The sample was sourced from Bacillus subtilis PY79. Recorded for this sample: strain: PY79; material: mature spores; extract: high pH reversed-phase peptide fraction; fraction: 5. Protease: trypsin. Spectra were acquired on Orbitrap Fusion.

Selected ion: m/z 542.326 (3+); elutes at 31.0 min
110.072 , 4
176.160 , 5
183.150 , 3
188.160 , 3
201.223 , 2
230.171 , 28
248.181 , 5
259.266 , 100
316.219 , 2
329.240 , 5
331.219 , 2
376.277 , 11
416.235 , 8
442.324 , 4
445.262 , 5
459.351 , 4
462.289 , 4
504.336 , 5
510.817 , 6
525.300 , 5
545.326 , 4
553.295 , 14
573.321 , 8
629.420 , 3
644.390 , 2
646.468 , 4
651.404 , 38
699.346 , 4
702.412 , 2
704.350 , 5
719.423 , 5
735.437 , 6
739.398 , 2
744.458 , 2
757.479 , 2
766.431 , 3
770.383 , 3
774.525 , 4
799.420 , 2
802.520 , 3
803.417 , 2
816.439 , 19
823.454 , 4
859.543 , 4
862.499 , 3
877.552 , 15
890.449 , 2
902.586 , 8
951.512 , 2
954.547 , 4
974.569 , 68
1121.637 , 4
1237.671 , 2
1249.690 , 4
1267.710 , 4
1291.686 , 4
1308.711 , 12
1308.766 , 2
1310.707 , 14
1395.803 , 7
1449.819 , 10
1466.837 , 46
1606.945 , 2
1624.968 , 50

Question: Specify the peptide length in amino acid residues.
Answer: It has 8 residues.

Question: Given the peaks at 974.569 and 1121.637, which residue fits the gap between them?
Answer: Taking the difference yields 147.068, in agreement with phenylalanine (F), residue mass 147.068.

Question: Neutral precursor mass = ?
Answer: 1623.956 Da; that is (m/z − 1.00728) times 3.

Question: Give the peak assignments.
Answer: 376.277 y(1) +K[+229.1629] | 504.336 y(2) +Q | 651.404 y(3) +F | 766.431 y(4) +N[+0.9840] | 823.454 y(5) +G | 951.512 y(6) +Q | 1308.766 y(7) +K[+229.1629] | 802.520 b(3) +[+229.1629]-SK[+229.1629]Q | 859.543 b(4) +G | 974.569 b(5) +N[+0.9840] | 1121.637 b(6) +F | 1249.690 b(7) +Q | 646.468 a(2) | 774.525 a(3) | 1624.968 parent | 230.171 tag ion

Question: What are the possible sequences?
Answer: [+229.1629]-SK[+229.1629]QGN[+0.9840]FQK[+229.1629]
Estimated confidence: 0.99